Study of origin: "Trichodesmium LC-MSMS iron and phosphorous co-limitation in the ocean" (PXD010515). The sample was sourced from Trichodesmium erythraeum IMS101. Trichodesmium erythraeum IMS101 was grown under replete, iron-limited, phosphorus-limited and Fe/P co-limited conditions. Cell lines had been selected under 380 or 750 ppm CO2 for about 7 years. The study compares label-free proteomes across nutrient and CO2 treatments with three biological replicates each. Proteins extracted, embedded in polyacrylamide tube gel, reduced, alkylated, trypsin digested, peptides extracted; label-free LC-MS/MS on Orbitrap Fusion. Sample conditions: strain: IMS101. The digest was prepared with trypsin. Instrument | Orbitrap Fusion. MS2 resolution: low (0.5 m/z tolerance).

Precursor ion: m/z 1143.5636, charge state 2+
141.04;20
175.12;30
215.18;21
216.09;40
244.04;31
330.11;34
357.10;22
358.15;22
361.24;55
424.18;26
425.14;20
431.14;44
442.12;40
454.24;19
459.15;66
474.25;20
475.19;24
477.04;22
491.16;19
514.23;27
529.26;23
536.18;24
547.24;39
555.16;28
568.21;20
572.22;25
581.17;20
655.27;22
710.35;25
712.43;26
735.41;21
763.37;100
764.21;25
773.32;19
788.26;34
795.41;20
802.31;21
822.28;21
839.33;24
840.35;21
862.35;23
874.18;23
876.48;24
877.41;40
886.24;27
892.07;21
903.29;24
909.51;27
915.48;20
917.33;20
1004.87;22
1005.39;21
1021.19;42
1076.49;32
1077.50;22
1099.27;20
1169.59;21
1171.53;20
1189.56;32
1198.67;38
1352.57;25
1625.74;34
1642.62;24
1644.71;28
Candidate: SQNEITFNYLAEISEGETIK
Match probability: 0.99
Modifications: none | Calculated mass: 2285.1063 Da | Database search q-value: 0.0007 | From protein: prolyl oligopeptidase (Tery_3157, Q10ZN9) | Protein's organism: Trichodesmium erythraeum | Neutral mass: 2285.113 Da
Marked peaks: [(216.09, "b2+"), (330.11, "b3+"), (361.24, "y3+"), (431.14, "a4+"), (442.12, "b4-NH3+"), (459.15, "b4+"), (529.26, "y5-H2O+"), (547.24, "y5+"), (555.16, "b5-NH3+"), (572.22, "b5+"), (655.27, "b6-H2O+"), (763.37, "y7+"), (764.21, "y7+ iso1"), (802.31, "b7-H2O+"), (876.48, "y8+"), (917.33, "b8-NH3+"), (1005.39, "y9+"), (1076.49, "y10+"), (1077.50, "y10+ iso1"), (1171.53, "y11-H2O+"), (1189.56, "y11+"), (1352.57, "y12+")]